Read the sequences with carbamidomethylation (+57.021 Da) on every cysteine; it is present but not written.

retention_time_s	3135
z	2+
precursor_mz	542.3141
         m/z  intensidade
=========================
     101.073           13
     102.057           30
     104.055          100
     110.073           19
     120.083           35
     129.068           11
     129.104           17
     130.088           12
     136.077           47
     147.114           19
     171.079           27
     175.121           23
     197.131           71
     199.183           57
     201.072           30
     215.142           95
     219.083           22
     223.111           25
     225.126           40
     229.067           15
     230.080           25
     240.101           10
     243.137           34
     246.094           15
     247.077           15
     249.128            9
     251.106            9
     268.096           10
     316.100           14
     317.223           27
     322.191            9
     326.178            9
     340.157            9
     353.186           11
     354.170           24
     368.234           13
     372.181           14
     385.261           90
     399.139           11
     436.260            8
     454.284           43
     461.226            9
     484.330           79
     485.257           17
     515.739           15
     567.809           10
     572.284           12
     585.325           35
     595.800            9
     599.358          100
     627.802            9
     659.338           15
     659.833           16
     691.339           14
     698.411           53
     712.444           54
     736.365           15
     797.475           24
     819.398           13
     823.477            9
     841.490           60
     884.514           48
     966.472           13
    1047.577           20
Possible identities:
  ELEIDVPLR, firm
Molecular formula: C48H82N12O16
Calculated mass: 1082.5972 Da
Bond coverage: 6 of 8
Precursor neutral mass: 1082.614 Da
Stretches of unproven order: E1-L2, P7-L8
Marked peaks:
a1: 102.06
y1: 175.12
a2: 215.14
b2-H2O: 225.13
b2: 243.14
b3-H2O: 354.17
y3-NH3: 368.23
b3: 372.18
y3: 385.26
y4: 484.33
y5: 599.36
y6: 712.44
y7-H2O: 823.48
y7: 841.49

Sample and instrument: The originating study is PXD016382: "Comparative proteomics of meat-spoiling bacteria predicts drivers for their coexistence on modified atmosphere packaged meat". Recorded for this sample: material: bacterial cells; medium: meat simulation medium; time: exponential growth phase. Digestion enzyme: trypsin. Fragment spectra were generated by HCD and measured on Q Exactive HF-X.